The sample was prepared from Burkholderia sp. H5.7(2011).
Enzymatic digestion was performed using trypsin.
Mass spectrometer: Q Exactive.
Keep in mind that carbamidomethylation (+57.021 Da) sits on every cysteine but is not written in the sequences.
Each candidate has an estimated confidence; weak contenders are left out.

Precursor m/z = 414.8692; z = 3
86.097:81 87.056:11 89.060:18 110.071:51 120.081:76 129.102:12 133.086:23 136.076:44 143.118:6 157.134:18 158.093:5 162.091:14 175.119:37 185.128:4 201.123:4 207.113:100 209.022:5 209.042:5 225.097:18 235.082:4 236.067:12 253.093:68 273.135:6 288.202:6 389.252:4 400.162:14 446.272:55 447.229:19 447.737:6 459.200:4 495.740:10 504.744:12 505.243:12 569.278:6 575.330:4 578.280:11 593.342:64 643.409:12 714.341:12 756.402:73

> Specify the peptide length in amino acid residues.
Its length is 10 residues.

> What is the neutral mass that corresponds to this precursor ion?
Neutral mass: 1241.586 Da; formula: (m/z − 1.00728) × 3.

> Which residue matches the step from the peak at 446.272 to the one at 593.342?
The distance between the peaks is 147.070, which fits the residue mass of phenylalanine (F), 147.068.

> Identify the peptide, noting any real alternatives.
SFDHYFGTLR, probability 0.99

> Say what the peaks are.
imm(L/I) (86.097), imm(H) (110.071), imm(F) (120.081), imm(Y) (136.076), y_1-NH3 (158.093), y_1 (175.119), a_2 (207.113), int DH-CO (225.097), int DH (253.093), y_2 (288.202), y_3 (389.252), int FDH (400.162), y_4 (446.272), y_7²⁺ (447.229), y_8-H2O²⁺ (495.740), y_8²⁺ (504.744), y_8²⁺ isotope (505.243), y_9-H2O²⁺ (569.278), y_5-H2O (575.330), y_9²⁺ (578.280), y_5 (593.342), y_6 (756.402)

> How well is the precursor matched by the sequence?
That is an error of +2.3 ppm, since the calculated m/z is 414.8683.

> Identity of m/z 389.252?
The ion y_3 accounts for m/z 389.252: the last 3 residues (TLR), charge 1+.

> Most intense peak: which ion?
Identity of m/z 207.113: a_2 - the first 2 residues (SF), charge 1+, minus CO.